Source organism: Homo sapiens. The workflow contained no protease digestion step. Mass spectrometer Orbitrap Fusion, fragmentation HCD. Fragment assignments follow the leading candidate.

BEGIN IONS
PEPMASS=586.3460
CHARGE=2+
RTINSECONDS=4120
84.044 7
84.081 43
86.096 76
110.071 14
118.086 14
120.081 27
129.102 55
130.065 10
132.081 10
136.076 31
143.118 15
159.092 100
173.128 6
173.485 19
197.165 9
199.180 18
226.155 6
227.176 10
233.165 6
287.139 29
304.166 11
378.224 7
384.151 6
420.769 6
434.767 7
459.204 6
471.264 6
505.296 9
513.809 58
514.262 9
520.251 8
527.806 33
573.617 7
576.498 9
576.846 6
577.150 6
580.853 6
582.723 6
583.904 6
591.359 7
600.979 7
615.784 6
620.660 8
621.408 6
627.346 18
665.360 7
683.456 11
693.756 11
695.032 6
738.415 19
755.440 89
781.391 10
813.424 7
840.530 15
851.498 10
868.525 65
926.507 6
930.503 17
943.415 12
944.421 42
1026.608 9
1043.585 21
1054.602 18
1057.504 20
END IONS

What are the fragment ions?
y1 = 118.086; y2 = 304.166; y7 = 930.503; y8 = 1043.585; b6 = 755.440; b6++ = 378.224; b7 = 868.525; b7++ = 434.767; b8 = 1054.602; b8++ = 527.806; y4-H2O = 514.262; b6-NH3 = 738.415; b7-NH3 = 851.498; a7 = 840.530; a8 = 1026.608; int LL-CO = 199.180; int LL = 227.176; imm. E-H2O = 84.044; imm. K-NH3 = 84.081; imm. L/I = 86.096; imm. W = 159.092

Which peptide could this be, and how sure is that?
KLLREDLWV
Conf.: firm

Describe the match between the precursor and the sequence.
The deviation from the calculated m/z of 586.3453 is +1.2 ppm.

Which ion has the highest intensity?
m/z 159.092 = imm. W; the immonium ion of tryptophan.

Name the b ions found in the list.
b6, b7 and b8.